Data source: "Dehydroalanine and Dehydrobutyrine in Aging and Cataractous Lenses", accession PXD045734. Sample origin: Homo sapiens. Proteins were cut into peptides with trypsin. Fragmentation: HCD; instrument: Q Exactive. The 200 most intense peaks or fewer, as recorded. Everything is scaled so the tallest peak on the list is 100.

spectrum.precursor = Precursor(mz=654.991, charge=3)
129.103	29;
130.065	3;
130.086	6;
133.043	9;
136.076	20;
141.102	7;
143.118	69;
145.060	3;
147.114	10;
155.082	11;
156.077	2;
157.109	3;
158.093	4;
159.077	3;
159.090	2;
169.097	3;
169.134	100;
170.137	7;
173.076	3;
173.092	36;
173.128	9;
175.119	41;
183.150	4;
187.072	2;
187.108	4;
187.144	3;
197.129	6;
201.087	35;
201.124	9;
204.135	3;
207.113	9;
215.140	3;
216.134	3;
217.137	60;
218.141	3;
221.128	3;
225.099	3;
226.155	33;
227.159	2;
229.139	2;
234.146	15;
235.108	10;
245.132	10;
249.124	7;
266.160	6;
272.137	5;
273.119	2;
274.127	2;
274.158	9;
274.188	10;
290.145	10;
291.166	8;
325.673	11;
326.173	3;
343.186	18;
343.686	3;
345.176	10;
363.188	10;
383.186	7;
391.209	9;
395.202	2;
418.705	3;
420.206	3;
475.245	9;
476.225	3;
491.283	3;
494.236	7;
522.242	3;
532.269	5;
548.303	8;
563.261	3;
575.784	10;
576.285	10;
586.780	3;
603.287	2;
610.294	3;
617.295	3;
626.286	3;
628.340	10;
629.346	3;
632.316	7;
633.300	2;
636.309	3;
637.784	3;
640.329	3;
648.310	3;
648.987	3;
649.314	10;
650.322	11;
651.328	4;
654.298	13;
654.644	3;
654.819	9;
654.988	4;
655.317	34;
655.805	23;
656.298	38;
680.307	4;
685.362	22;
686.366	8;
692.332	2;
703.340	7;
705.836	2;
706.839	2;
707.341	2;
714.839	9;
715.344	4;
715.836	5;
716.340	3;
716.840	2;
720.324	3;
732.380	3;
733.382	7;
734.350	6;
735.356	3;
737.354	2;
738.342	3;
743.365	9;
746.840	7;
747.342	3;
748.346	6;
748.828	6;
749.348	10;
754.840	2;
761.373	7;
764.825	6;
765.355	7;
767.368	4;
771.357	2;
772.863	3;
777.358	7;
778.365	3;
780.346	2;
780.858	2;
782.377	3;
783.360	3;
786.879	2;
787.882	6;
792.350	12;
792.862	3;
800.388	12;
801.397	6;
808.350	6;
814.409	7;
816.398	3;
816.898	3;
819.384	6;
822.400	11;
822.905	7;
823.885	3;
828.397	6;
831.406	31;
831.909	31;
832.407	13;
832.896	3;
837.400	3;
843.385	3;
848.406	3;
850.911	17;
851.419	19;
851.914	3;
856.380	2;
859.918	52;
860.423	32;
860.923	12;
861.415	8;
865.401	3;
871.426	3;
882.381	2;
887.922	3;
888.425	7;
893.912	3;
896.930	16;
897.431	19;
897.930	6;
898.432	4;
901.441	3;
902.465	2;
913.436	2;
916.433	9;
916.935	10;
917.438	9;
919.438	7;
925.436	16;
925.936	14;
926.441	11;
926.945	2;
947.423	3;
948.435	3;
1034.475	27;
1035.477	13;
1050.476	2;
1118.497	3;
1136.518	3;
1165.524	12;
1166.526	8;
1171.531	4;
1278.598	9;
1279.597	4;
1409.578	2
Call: LMSFRPIC[Carbamidomethyl]SANHK[Carboxymethyl]ESK
Estimated confidence: possible, 50%
Fragment annotation:
ion	m/z
a2	217.137
y14++	859.918
y3-H2O++	173.092
y14++ 13C	860.423
y1-H2O	129.103
y14-H2O++ 13C	851.419
y14-H2O++	850.911
y15++	925.436
y2	234.146
y15++ 13C	925.936
y14++ 13C2	860.923
y6	800.388
y15++ 13C2	926.441
y1	147.114
b2	245.132
y3-H2O	345.176
precursor-NH3+++	649.314
y15-H2O++ 13C	916.935
y3	363.188
imm(C(cam))	133.043
internal-SFR	391.209
y15-H2O++ 13C2	917.438
y15-H2O++	916.433
y1-NH3	130.086
y6 13C	801.397
y12-NH3++	734.350
y4-NH3	532.269
precursor+++	654.988
y7	871.426
b6	732.380
y15+++	617.295
y9	1118.497
y14-H2O++ 13C2	851.914
y6-NH3	783.360
y6-H2O	782.377
y13++	816.398
precursor-H2O+++	648.987
b14++	865.401
y2-H2O	216.134
y13++ 13C	816.898
a2 13C	218.141
y15++ 13C3	926.945
internal-SAN	273.119